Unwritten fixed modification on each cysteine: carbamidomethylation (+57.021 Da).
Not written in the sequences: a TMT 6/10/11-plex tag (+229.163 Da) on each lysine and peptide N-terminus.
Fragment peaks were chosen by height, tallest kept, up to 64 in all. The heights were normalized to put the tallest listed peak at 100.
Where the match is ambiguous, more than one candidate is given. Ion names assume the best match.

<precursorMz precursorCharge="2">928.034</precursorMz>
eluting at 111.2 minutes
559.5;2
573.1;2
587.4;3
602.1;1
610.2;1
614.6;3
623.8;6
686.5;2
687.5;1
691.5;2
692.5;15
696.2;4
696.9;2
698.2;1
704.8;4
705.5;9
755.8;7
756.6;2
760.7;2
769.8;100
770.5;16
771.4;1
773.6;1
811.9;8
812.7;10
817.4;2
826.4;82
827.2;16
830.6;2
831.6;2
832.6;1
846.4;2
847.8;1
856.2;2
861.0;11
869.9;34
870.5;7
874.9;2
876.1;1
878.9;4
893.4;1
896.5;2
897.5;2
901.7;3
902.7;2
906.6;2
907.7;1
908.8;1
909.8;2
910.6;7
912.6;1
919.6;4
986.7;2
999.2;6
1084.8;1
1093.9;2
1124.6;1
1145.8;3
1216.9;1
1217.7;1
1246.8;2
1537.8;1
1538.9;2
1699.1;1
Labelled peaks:
ion	m/z
b1 +K	587.4
b2 +V	686.5
b4 +SG	830.6
b8 2+	573.1
b11 2+ +TYE	769.8
b12 2+ +I	826.4
b13 2+ +S	869.9
b4-H2O	812.7
a5	901.7
b13-NH3 2+ or b13-H2O 2+	861.0
b2 iso1	687.5
Rank 1: KVSGVGGTTYEISV
Confidence in the match: high
Calculated mass: 1854.0504 Da
Share of listed intensity explained: 59%
Cleavages seen: 7 of 13
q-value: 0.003
Observed mass: 1854.053 Da
Residues whose order the peaks leave open: S3-G4, V5-T8, T9-E11

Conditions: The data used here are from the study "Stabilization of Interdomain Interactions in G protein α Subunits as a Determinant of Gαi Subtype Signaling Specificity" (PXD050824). Taxonomy: Homo sapiens. Protease used: trypsin. Precursors were fragmented using CID; instrument: Orbitrap Fusion. MS2 resolution: low (0.5 m/z tolerance).